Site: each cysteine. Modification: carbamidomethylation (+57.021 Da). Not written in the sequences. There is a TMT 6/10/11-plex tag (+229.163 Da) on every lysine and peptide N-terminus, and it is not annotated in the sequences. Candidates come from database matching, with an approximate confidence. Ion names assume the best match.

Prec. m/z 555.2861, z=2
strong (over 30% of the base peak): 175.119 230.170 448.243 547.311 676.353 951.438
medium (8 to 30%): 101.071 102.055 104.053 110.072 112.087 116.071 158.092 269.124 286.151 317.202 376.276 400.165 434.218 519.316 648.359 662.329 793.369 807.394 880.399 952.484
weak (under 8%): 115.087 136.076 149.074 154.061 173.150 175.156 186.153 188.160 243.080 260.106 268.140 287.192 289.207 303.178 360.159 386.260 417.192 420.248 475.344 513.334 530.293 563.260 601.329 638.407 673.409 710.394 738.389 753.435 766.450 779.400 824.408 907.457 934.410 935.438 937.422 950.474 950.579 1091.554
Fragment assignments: [(676.353, "b4"), (175.119, "y1"), (230.170, "whole tag"), (547.311, "b3"), (448.243, "b2"), (434.218, "y3"), (104.053, "imm(M)"), (807.394, "b5"), (317.202, "b1"), (286.151, "y2-NH3"), (158.092, "y1-NH3"), (648.359, "a4"), (112.087, "imm(R-NH3)"), (793.369, "y6"), (101.071, "imm(Q)"), (519.316, "a3"), (102.055, "imm(E)"), (662.329, "y5"), (417.192, "y3-NH3"), (260.106, "int. MQ"), (289.207, "a1"), (779.400, "a5"), (420.248, "a2"), (563.260, "y4"), (303.178, "y2"), (360.159, "int. MVE")]
Match: SMVEMQR, almost certain, 99%
Calculated mass: 1108.5572 Da
Error: +0.4 ppm
Explained intensity: 66%
Bonds covered: 6 of 6
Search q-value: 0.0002
Observed mass: 1108.558 Da

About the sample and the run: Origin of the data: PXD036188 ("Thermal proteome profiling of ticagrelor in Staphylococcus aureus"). The sample under study is from Staphylococcus aureus. Experimental condition: tmt mix: ticagrelor doses and temperatures (2D thermal proteome profiling). Protein digestion was performed with trypsin. MS used: Q Exactive.